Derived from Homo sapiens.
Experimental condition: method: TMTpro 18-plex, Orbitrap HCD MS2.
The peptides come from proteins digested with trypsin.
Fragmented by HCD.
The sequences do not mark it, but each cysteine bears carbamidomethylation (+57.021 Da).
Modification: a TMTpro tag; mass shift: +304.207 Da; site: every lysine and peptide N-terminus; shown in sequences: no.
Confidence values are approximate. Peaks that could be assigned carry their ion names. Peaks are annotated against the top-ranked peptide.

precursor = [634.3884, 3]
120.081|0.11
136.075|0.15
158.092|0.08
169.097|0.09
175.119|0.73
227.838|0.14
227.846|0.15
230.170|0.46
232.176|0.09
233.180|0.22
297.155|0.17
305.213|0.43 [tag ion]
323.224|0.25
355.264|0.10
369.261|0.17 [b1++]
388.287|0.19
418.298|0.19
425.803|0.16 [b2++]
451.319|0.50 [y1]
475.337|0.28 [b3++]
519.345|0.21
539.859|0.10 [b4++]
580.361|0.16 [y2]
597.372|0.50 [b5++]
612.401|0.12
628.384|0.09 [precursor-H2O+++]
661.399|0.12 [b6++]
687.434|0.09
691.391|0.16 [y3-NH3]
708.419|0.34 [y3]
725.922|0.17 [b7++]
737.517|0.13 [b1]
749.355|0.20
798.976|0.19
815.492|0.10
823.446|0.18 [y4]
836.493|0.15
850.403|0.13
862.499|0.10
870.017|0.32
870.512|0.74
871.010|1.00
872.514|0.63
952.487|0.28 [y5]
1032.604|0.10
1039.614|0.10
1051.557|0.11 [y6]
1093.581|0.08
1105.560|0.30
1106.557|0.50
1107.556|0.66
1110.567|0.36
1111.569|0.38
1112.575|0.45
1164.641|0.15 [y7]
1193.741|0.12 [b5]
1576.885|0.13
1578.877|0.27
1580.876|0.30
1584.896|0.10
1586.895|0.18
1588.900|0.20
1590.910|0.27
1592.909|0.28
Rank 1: KLVEDQEK 99%
Chemical formula: C66[13C]21H148N14[15N]6O25
Cleavages seen: 7 of 7
Protein match: B-cell receptor-associated protein 29 (BCAP29, Q9UHQ4)
Location: 179-186
Taxon: Homo sapiens
Observed mass: 1900.143 Da
Order taken from the database: none